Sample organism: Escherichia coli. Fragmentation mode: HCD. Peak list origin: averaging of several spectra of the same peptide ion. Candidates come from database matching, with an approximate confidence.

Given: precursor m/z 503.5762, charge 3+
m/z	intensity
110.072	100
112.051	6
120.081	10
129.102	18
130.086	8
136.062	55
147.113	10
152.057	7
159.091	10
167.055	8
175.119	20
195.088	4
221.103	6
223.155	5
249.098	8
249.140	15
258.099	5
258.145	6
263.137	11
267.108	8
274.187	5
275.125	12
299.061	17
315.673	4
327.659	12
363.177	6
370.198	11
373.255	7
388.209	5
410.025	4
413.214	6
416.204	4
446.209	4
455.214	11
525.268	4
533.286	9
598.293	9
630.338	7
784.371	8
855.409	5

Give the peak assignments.
147.113 is y1, 413.214 is y3, 598.293 is y5, 784.371 is y6, 855.409 is y7, 275.125 is b2, 388.209 is b3, 525.268 is b4, 263.137 is b4 2+, 327.659 is b5 2+, 363.177 is b6 2+, 129.102 is y1-H2O, 130.086 is y1-NH3, 258.145 is y2-H2O, 370.198 is b3-H2O, 249.098 is internal HE-H2O, 267.108 is internal HE, 110.072 is imm H, 159.091 is imm W

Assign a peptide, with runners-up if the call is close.
HHLHEAWGQHEK, probability 99%